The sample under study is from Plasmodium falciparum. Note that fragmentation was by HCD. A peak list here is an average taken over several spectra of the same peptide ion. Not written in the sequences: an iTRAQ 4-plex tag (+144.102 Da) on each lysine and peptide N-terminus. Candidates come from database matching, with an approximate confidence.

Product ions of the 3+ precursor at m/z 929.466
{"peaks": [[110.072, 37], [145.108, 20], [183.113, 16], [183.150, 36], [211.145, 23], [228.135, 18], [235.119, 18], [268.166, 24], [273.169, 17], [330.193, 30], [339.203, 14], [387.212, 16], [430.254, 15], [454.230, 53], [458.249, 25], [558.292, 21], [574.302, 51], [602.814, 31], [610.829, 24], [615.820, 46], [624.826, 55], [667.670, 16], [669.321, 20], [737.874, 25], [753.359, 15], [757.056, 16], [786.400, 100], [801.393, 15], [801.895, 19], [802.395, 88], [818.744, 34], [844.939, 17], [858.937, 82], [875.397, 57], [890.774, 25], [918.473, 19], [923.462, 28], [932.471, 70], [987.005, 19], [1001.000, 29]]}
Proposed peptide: QGGASQSDKTPEELFHPLGADSQV
Conf.: 99%
Other candidates: nothing close
Modified residues: only the fixed ones
Theoretical neutral mass: 2785.3762 Da
Order not fixed by the main ion series: S5-D8, P11-E12, P17-V24
Explained peaks:
- y8, 786.400
- y9, 923.462
- b1, 273.169
- b2, 330.193
- b3, 387.212
- b4, 458.249
- b8, 875.397
- b9^2+, 574.302
- b10^2+, 624.826
- b12^2+, 737.874
- b13^2+, 802.395
- b14^2+, 858.937
- b15^2+, 932.471
- b16^2+, 1001.000
- y2-H2O, 228.135
- b10-H2O^2+, 615.820
- a4, 430.254
- PL-CO internal, 183.150
- PL internal, 211.145
- HP internal, 235.119
- PLG internal, 268.166
- PLGA internal, 339.203
- PLGAD internal, 454.230
- PEELFH internal, 753.359
- Imm-H, 110.072
- cleaved tag, 145.108